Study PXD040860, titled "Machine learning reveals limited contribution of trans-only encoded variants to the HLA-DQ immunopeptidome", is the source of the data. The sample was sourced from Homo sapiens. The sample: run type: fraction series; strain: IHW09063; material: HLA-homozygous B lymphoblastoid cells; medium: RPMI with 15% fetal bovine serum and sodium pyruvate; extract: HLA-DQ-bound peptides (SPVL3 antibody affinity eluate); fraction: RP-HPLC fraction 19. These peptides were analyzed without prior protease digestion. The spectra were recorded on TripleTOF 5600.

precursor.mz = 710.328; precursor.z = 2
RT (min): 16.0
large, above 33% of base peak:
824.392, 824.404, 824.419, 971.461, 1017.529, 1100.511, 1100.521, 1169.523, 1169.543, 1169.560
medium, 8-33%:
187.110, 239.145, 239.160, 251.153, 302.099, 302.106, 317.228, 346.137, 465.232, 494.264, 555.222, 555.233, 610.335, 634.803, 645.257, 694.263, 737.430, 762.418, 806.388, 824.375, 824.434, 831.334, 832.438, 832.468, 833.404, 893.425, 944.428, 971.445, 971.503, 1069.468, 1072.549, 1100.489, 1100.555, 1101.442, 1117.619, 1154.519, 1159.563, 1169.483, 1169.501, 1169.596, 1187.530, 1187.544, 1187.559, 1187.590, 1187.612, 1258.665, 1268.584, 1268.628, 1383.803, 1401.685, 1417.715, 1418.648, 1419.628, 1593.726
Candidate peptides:
- GVLHSGSADFESVD: 90%
Mods: none
Calculated mass: 1418.6314 Da
Bonds covered: 5 of 13
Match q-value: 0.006
From protein: ATP-binding cassette sub-family F member 3 (ABCF3, Q9NUQ8)
Measured neutral mass: 1418.641 Da
Stretches of unproven order: G1-S5, G6-D9, V13-D14
Fragment matches: 494.264 -> b(5) | 634.803 -> b(13)-H2O^2 | 806.388 -> b(9)-H2O | 824.392 -> b(9) | 971.461 -> b(10) | 1100.511 -> b(11) | 1169.523 -> b(12)-H2O | 1187.530 -> b(12) | 1268.584 -> b(13)-H2O | 1419.628 -> parent